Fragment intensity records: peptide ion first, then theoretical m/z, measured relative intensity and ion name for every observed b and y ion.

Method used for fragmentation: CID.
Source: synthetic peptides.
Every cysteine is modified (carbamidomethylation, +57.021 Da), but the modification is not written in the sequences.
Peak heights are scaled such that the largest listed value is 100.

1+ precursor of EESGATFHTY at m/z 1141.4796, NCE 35
420.188 28 y3
567.256 12 y4
575.231 4 b6
668.304 14 y5
722.299 5 b7
739.341 4 y6
796.362 12 y7
859.358 85 b8
883.394 37 y8
960.406 100 b9
1012.437 10 y9

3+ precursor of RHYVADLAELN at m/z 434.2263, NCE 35
133.061 7 y1
229.119 3 b3++
246.145 5 y2
375.187 1 y3
463.746 7 b8++
528.267 47 b9++
584.809 100 b10++
1055.527 2 b9

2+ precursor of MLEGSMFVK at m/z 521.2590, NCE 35
245.132 27 b2
246.181 4 y2
374.174 12 b3
393.250 2 y3
431.196 2 b4
455.739 3 y8++
611.322 3 y5
668.344 27 y6
797.386 100 y7
895.405 7 b8
910.470 11 y8

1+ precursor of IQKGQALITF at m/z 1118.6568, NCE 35
370.245 5 b3
427.266 3 b4
555.325 7 b5
564.339 1 y5
626.362 16 b6
692.398 3 y6
739.446 39 b7
749.419 4 y7
852.530 100 b8
877.514 33 y8
953.578 57 b9
1005.573 1 y9

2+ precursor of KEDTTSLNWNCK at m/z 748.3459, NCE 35
258.145 8 b2
307.143 31 y2
331.653 2 b6++
373.172 29 b3
421.186 34 y3
461.216 3 y7++
474.219 6 b4
538.256 3 b9++
562.264 2 y9++
575.267 17 b5
595.278 5 b10++
607.266 51 y4
619.777 3 y10++
662.299 12 b6
675.293 15 b11++
684.298 9 y11++
721.309 100 y5
775.383 37 b7
834.393 42 y6
889.426 28 b8
921.425 82 y7
1022.472 55 y8
1075.505 28 b9
1123.520 72 y9
1189.548 23 b10
1238.547 72 y10
1349.579 22 b11
1367.590 72 y11

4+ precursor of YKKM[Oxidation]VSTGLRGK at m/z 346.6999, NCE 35
265.674 9 y5++
292.166 9 b2
304.493 5 b8+++
316.198 32 y6++
322.180 18 y9+++
333.686 14 b5++
359.714 59 y7++
360.235 18 y3
364.878 55 y10+++
377.202 5 b6++
394.222 9 b10+++
407.576 100 y11+++
409.248 27 y8++
413.229 18 b11+++
427.726 5 b7++
456.236 27 b8++
473.319 5 y4
482.766 9 y9++
512.778 5 b9++
530.341 18 y5
546.813 9 y10++
631.389 5 y6

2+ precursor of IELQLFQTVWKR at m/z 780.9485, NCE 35
243.134 11 b2
303.214 7 y2
356.218 8 b3
482.772 2 y7++
484.277 14 b4
489.293 33 y3
539.314 4 y8++
588.362 12 y4
597.361 8 b5
603.343 10 y9++
659.885 100 y10++
689.409 29 y5
693.893 2 b11++
724.406 21 y11++
744.429 10 b6
817.468 32 y6
872.488 4 b7
964.536 77 y7
973.535 2 b8
1072.604 4 b9
1077.620 45 y8
1205.679 13 y9
1258.683 2 b10
1318.763 7 y10

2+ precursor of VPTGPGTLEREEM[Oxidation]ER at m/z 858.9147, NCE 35
298.176 2 b3
304.162 8 y2
355.198 6 b4
451.197 24 y3
452.250 5 b5
509.272 6 b6
554.259 3 y8++
569.299 3 b11++
580.240 19 y4
610.320 5 b7
633.820 12 b12++
681.820 19 y11++
707.338 11 b13++
709.282 15 y5
710.330 31 y12++
723.404 8 b8
760.854 100 y13++
771.859 9 b14++
809.380 66 y14++
852.446 4 b9
865.383 7 y6
994.426 4 y7
1008.547 11 b10
1107.510 3 y8
1137.590 46 b11
1208.558 2 y9
1266.632 71 b12
1542.710 43 b14

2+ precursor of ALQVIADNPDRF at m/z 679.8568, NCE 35
313.187 23 b3
322.187 6 y2
412.255 37 b4
437.214 4 y3
474.233 2 y8++
523.767 3 y9++
525.340 46 b5
534.267 63 y4
587.796 35 y10++
596.377 40 b6
597.317 98 b11++
644.338 4 y11++
648.310 41 y5
711.404 18 b7
763.337 73 y6
825.446 30 b8
834.374 100 y7
922.499 2 b9
947.458 55 y8
1037.526 5 b10
1046.526 28 y9
1174.585 3 y10
1193.627 6 b11

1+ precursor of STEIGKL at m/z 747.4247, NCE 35
260.197 30 y2
317.218 91 y3
318.130 96 b3
430.302 100 y4
431.214 84 b4
488.235 76 b5
559.345 31 y5
616.330 52 b6
660.393 3 y6

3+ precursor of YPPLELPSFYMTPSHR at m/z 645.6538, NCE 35
261.123 6 b2
358.176 1 b3
399.210 1 y3
446.211 1 y7++
471.260 3 b4
496.263 10 y4
519.745 2 y8++
563.261 2 y9++
597.310 6 y5
600.303 3 b5
611.787 4 y10++
668.329 4 y11++
713.387 3 b6
728.351 5 y6
732.851 4 y12++
789.393 4 y13++
837.919 100 y14++
880.921 1 b15++
886.445 2 y15++
891.414 3 y7
897.472 1 b8
1044.540 3 b9
1207.603 2 b10
1222.567 2 y10